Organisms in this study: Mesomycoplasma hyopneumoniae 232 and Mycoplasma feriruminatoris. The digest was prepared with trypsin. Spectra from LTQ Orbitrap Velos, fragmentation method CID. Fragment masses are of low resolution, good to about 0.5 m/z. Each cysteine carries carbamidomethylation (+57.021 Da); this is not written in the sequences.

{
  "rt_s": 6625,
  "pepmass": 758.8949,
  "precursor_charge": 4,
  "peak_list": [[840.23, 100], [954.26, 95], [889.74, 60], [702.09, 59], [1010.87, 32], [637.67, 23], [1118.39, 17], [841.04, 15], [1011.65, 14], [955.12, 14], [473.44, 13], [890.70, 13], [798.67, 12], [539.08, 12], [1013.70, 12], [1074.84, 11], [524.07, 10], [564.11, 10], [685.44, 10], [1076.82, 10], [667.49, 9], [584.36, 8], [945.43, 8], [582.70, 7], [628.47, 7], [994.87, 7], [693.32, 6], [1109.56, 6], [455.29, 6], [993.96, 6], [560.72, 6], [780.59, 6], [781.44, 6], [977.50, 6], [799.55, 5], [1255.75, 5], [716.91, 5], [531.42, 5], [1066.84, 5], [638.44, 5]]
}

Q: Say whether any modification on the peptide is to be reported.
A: No reportable modification.

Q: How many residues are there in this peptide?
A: The peptide has 25 residues.

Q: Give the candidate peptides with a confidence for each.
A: IQNVETISQLEVYLENLTERENIER (99%)

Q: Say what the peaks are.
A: [(531.42, "y4"), (473.44, "y7^2"), (524.07, "y8^2"), (637.67, "y10^2"), (702.09, "y11^2"), (840.23, "y13^2"), (889.74, "y14^2"), (954.26, "y15^2"), (1010.87, "y16^2"), (1074.84, "y17^2"), (716.91, "y17^3"), (1118.39, "y18^2"), (455.29, "b4"), (584.36, "b5"), (685.44, "b6"), (1013.70, "b9"), (564.11, "b10^2"), (993.96, "b17^2"), (667.49, "b6-H2O"), (780.59, "b7-H2O"), (798.67, "b7 or y6-H2O")]

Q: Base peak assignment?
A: Identity of m/z 840.23: y13^2 - the last 13 residues (YLENLTERENIER), charge 2+.

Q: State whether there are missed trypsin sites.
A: 1: after R20.

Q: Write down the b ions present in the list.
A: b4, b5, b6, b9, b10 and b17.

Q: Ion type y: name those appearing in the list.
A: y4, y7, y8, y10, y11, y13, y14, y15, y16, y17 and y18.